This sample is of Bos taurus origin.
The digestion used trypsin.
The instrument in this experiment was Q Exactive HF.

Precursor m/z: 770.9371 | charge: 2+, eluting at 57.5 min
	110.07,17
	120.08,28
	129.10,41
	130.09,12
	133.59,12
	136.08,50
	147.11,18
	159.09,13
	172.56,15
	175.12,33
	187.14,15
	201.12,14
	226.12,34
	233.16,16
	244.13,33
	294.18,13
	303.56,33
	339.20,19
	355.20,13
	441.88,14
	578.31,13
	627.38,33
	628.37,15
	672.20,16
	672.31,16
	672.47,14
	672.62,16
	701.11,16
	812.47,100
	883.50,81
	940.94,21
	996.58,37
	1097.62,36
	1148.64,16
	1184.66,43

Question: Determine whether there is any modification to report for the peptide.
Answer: No, nothing to report.

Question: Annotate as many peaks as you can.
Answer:
* 175.12 = y1
* 627.38 = y5
* 812.47 = y7
* 883.50 = y8
* 996.58 = y9
* 1097.62 = y10
* 1184.66 = y11
* 244.13 = b3
* 226.12 = b3-H2O
* 339.20 = b4-H2O
* 201.12 = LS internal

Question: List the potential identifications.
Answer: AATLSTLAGQPLLER
Match confidence: very high, 99%

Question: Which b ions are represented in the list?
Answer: b3.

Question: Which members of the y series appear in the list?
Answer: y1, y5, y7, y8, y9, y10 and y11.

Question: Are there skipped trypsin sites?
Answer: Zero missed sites.